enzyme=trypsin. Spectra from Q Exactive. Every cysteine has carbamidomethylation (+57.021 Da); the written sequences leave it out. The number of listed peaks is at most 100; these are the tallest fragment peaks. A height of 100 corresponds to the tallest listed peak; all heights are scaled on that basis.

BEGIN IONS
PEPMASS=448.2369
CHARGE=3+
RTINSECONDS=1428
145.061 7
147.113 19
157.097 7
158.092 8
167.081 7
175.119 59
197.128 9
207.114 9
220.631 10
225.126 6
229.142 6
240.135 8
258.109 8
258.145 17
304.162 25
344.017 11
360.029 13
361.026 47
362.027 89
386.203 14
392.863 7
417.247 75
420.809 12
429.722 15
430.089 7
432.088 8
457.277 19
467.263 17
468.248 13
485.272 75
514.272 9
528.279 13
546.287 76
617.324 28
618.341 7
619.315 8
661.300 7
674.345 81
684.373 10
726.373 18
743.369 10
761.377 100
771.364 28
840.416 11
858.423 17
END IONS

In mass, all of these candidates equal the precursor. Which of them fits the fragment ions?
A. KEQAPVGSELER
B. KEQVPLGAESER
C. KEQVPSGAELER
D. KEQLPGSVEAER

C, KEQVPSGAELER. Matching b and y ions: 6 for A, 8 for B, 13 for C and 4 for D.

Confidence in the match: high, 99%
Peak annotations: y1 (175.12), y2 (304.16), y3 (417.25), y4 (546.29), y5 (617.32), y6 (674.35), y7 (761.38), y8 (858.42), y8++ (429.72), b2 (258.15), b3 (386.20), b4 (485.27), b7 (726.37), y1-NH3 (158.09), y4-H2O (528.28), y7-H2O (743.37), y8-H2O (840.42), b2-H2O (240.14), b4-H2O (467.26), b4-NH3 (468.25), a4 (457.28), SG internal (145.06), VP internal (197.13), EQ internal (258.11)